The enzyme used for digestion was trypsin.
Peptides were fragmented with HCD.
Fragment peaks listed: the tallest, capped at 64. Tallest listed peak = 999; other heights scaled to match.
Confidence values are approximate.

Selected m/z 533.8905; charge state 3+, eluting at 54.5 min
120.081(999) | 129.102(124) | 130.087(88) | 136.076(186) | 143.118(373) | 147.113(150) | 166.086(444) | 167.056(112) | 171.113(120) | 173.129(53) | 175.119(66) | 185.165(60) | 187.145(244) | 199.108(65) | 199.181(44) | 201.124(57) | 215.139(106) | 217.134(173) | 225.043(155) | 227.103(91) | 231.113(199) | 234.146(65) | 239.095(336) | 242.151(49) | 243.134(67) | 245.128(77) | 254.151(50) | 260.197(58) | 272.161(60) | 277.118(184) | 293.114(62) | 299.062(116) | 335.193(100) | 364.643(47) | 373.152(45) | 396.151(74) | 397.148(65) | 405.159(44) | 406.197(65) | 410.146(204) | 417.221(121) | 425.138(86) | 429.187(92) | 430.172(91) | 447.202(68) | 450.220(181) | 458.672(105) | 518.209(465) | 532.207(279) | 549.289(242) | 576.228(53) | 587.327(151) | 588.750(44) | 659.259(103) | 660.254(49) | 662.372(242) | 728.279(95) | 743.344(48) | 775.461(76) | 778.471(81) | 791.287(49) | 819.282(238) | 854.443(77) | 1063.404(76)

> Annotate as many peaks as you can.
| m/z | ion |
|---|---|
| 120.081 | Imm-F |
| 166.086 | y1 |
| 277.118 | y2-H2O |
| 397.148 | a4 |
| 405.159 | C(cam)PF internal |
| 410.146 | b7 2+ |
| 425.138 | b4 |
| 458.672 | b8 2+ |
| 532.207 | b9 2+ |
| 588.750 | b10 2+ |
| 659.259 | b6 |
| 791.287 | a7 |
| 819.282 | b7 |
| 1063.404 | b9 |

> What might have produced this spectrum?
DGDHPHC(cam)PFLEEF (near certain)
Apparently also in the isolation window: GITLQANELLVDTSK [z=3] - y1 147.113, b2 171.113, y2 234.146, b3 272.161, y3 335.193, y4 450.220, y5 549.289, y6 662.372, y7 775.461